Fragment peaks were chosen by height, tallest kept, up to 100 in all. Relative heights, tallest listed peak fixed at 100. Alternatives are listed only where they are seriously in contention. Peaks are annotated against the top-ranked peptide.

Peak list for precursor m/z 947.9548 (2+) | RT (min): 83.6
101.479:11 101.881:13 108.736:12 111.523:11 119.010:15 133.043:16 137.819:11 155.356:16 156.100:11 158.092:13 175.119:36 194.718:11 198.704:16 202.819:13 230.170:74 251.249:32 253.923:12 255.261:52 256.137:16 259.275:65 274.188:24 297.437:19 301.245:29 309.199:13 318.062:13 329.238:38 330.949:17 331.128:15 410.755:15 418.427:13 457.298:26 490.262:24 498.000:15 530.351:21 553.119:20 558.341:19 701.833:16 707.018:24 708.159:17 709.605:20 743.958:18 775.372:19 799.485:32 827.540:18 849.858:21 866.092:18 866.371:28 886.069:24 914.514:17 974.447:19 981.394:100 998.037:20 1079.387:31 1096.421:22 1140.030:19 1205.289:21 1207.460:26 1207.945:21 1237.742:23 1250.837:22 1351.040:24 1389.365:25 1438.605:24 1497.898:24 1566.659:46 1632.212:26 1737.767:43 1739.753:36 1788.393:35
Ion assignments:
y1+ +R 175.119
y2+ +V 274.188
y4+ +SE 490.262
y7+ +C[Carbamidomethyl]SE 866.371
y8+ +D 981.394
y9+ +N[Deamidated] 1096.421
y12+ +TLQ 1438.605
y13+ +Q 1566.659
b1+ +[TMT6plex]-V 329.238
b2+ +Q 457.298
b3+ +T 558.341
b5+ +LQ 799.485
b6+ +N[Deamidated] 914.514
y1-NH3+ 158.092
y9-NH3+ 1079.387
y10-NH3+ 1207.460
a1+ 301.245
a3+ 530.351
imm C(cam) 133.043
intact tag 230.170
Peptide: [TMT6plex]-VQTLQN[Deamidated]DC[Carbamidomethyl]SESEVR
Est. probability: 0.99
Modifications: a TMT 6/10/11-plex tag on the N-terminus, deamidation on N6 and carbamidomethylation on C8
Chemical formula: C73[13C]4H128N21[15N]O31S
Precursor error: +0.5 ppm
Intensity explained: 39%
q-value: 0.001
From protein: Rootletin (MGAL_10B000947, A0A8B6DRF6)
Residues: 120-133
Species: Mytilus galloprovincialis
Precursor neutral mass: 1893.895 Da

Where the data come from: Material from Mytilus galloprovincialis was analysed. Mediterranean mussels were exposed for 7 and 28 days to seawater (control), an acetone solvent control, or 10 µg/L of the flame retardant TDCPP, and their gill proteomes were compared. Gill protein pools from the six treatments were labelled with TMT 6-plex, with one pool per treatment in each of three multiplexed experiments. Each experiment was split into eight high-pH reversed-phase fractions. Sample conditions: run type: fraction series; material: gills; mixed conditions: control, solvent control (acetone) and TDCPP 10 µg/L at 7 and 28 days; extract: high pH reversed-phase peptide fraction; fraction: fraction 1. Digestion of the proteins employed trypsin. Measured on LTQ Orbitrap Elite.